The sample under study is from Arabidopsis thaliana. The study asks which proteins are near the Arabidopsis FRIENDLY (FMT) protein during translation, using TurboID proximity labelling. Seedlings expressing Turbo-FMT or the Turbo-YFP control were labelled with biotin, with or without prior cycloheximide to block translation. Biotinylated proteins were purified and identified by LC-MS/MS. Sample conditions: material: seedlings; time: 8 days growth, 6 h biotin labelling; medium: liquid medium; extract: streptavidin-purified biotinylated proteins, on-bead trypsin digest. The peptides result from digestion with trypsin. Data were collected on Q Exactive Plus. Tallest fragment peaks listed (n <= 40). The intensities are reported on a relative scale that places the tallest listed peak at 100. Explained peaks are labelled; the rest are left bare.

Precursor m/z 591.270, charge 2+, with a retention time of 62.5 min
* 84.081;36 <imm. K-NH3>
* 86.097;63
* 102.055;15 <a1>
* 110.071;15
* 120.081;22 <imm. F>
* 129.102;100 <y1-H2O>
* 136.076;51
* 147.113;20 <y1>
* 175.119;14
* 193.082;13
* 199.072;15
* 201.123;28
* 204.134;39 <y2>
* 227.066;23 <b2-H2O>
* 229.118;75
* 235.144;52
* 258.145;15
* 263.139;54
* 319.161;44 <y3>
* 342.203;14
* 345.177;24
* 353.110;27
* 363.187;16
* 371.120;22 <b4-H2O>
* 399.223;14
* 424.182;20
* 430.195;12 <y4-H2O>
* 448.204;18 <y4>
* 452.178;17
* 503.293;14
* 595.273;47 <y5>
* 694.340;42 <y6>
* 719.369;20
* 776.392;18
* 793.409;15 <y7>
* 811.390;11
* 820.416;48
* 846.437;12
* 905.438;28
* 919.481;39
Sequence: EDGSVVFEN(+0.98)GK
Reliability: 0.99
Modifications: deamidation on N9
Monoisotopic mass: 1180.5248 Da
Explained intensity: 39%
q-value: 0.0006
Residues the ladder does not order: E1-S4